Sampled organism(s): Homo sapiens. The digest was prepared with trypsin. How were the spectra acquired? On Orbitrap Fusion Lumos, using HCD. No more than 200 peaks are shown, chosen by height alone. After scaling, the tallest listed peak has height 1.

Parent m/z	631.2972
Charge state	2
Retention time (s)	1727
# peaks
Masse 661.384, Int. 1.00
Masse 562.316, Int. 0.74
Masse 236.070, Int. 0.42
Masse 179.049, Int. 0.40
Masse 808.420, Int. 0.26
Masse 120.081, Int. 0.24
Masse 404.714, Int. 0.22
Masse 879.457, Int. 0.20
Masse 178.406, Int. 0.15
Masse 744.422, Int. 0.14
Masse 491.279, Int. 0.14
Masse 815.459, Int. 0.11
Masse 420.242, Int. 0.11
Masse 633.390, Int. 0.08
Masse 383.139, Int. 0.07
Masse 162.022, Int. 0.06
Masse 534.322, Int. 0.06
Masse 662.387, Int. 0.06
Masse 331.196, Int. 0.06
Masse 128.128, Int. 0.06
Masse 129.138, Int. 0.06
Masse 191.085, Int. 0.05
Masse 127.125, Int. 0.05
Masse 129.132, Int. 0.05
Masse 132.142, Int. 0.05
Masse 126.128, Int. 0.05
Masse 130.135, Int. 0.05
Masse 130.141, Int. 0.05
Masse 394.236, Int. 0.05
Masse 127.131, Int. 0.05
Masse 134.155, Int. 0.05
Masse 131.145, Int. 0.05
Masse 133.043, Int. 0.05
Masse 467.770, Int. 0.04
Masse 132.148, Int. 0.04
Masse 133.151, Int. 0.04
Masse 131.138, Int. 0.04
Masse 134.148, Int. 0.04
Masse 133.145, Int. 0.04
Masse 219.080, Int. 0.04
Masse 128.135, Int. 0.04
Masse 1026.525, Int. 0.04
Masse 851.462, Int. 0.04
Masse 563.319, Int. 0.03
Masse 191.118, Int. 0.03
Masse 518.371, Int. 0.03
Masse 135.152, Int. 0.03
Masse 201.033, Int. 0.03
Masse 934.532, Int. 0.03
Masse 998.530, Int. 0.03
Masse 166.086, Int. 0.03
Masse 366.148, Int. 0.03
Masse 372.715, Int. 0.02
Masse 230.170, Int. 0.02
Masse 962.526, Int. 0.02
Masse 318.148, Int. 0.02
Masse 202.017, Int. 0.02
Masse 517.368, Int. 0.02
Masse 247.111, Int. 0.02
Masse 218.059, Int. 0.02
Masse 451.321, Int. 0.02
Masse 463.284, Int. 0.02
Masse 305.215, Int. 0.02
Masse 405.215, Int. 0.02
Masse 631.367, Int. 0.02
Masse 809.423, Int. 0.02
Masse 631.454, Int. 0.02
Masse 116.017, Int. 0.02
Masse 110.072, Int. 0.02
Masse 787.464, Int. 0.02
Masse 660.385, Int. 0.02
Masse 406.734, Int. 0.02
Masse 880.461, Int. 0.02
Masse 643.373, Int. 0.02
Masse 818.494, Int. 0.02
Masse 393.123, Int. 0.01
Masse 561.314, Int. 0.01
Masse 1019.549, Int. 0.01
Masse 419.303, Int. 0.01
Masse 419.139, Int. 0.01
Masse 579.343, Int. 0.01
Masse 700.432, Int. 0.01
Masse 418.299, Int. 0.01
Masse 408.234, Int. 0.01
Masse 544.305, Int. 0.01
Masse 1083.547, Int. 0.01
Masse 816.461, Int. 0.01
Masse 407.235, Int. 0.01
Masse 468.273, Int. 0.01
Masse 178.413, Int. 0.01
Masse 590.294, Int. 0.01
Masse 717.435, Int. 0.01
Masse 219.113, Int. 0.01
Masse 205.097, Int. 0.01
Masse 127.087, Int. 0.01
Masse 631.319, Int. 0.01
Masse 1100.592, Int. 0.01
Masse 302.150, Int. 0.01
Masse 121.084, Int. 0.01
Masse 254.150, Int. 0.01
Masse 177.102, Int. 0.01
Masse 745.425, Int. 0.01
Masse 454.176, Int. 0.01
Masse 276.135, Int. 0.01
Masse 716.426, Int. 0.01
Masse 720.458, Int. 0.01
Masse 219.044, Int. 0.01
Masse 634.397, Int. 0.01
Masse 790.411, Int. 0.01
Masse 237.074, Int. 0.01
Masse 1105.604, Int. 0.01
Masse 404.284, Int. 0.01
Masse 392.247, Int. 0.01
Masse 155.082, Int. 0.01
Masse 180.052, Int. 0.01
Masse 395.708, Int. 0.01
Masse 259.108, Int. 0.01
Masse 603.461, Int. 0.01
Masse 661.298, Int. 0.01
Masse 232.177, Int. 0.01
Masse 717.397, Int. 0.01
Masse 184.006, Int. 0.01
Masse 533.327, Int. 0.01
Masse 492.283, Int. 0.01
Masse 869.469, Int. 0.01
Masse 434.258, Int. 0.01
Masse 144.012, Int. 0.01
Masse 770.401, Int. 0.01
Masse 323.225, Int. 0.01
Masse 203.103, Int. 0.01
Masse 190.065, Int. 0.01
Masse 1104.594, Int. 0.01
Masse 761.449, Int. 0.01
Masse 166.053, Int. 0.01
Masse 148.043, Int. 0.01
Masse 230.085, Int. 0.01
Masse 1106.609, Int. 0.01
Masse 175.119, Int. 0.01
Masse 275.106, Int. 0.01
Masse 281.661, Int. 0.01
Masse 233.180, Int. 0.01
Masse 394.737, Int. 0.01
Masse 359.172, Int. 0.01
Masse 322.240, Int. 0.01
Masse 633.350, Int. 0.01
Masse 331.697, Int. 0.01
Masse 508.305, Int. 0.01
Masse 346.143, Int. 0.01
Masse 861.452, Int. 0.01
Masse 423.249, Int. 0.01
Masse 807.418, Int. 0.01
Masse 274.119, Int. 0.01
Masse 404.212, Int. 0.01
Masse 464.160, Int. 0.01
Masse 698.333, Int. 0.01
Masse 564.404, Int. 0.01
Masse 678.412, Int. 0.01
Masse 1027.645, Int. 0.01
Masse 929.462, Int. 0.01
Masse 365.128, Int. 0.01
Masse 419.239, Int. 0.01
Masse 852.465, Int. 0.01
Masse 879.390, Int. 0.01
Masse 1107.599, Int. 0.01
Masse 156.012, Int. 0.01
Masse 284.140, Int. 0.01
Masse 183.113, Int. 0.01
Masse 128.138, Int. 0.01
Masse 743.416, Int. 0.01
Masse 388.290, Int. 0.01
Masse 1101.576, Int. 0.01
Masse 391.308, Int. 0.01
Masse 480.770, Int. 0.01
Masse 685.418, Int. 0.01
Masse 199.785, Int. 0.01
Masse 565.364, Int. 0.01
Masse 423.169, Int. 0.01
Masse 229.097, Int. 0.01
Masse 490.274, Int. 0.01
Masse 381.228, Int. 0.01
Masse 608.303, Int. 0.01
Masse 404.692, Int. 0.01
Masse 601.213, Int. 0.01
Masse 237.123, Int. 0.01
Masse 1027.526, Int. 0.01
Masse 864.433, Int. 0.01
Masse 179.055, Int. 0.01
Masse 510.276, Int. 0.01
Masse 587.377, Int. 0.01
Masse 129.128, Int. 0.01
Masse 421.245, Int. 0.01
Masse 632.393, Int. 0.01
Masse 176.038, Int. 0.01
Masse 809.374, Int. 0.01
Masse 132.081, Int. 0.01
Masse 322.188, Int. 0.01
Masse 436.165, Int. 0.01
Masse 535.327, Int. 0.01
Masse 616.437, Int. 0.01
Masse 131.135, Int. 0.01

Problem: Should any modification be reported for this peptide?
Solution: Yep: a TMTpro tag on the N-terminus, oxidation on M5 and carbamidomethylation on C9.

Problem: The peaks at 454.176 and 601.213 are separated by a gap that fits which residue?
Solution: Subtraction gives 147.037, which matches the residue mass of methionine (M) with oxidation (147.035).

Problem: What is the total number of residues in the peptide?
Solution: It has 9 residues.

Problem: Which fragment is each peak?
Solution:
| m/z | ion |
|---|---|
| 179.049 | y1 +C[+57.0215] |
| 236.070 | y2 +G |
| 383.139 | y3 +F |
| 454.176 | y4 +A |
| 601.213 | y5 +M[+15.9949] |
| 420.242 | b1 +[+304.2071]-D |
| 491.279 | b2 +A |
| 562.316 | b3 +A |
| 661.384 | b4 +V |
| 808.420 | b5 +M[+15.9949] |
| 879.457 | b6 +A |
| 1026.525 | b7 +F |
| 1083.547 | b8 +G |
| 218.059 | y2-H2O |
| 365.128 | y3-H2O |
| 436.165 | y4-H2O |
| 544.305 | b3-H2O |
| 643.373 | b4-H2O |
| 744.422 | b5-CH4SO |
| 790.411 | b5-H2O |
| 815.459 | b6-CH4SO |
| 861.452 | b6-H2O |
| 962.526 | b7-CH4SO |
| 1019.549 | b8-CH4SO |
| 392.247 | a1 |
| 463.284 | a2 |
| 534.322 | a3 |
| 633.390 | a4 |
| 851.462 | a6 |
| 998.530 | a7 |
| 177.102 | internal-FG-CO |
| 191.085 | internal-M[+15.9949]A-CO |
| 191.118 | internal-AF-CO |
| 205.097 | internal-FG |
| 219.080 | internal-M[+15.9949]A |
| 219.113 | internal-AF |
| 247.111 | internal-VM[+15.9949] |
| 276.135 | internal-AFG |
| 318.148 | internal-AVM[+15.9949] |
| 366.148 | internal-M[+15.9949]AF |
| 423.169 | internal-M[+15.9949]AFG |
| 120.081 | immonium F |
| 133.043 | immonium C(cam) |
| 305.215 | whole tag |
| 126.128 | reporter ion |
| 127.125 | reporter ion |
| 127.131 | reporter ion |
| 128.128 | reporter ion |
| 128.135 | reporter ion |
| 128.138 | reporter ion |
| 129.128 | reporter ion |
| 129.132 | reporter ion |
| 129.138 | reporter ion |
| 130.135 | reporter ion |
| 130.141 | reporter ion |
| 131.135 | reporter ion |
| 131.138 | reporter ion |
| 131.145 | reporter ion |
| 132.142 | reporter ion |
| 132.148 | reporter ion |
| 133.145 | reporter ion |
| 133.151 | reporter ion |
| 134.148 | reporter ion |
| 134.155 | reporter ion |
| 135.152 | reporter ion |
| 121.084 | immonium F isotope |
| 180.052 | y1 isotope |
| 237.074 | y2 isotope |
| 421.245 | b1 isotope |
| 492.283 | b2 isotope |
| 535.327 | a3 isotope |
| 563.319 | b3 isotope |
| 634.397 | a4 isotope |
| 662.387 | b4 isotope |
| 745.425 | b5-CH4SO isotope |
| 809.423 | b5 isotope |
| 816.461 | b6-CH4SO isotope |
| 852.465 | a6 isotope |
| 880.461 | b6 isotope |
| 1027.526 | b7 isotope |

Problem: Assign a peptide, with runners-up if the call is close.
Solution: [+304.2071]-DAAVM[+15.9949]AFGC[+57.0215]
Estimated probability: 99%
Other candidates: nothing close

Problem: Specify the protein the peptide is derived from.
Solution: Importin subunit beta-1 (KPNB1, Q14974), residues 384 to 392.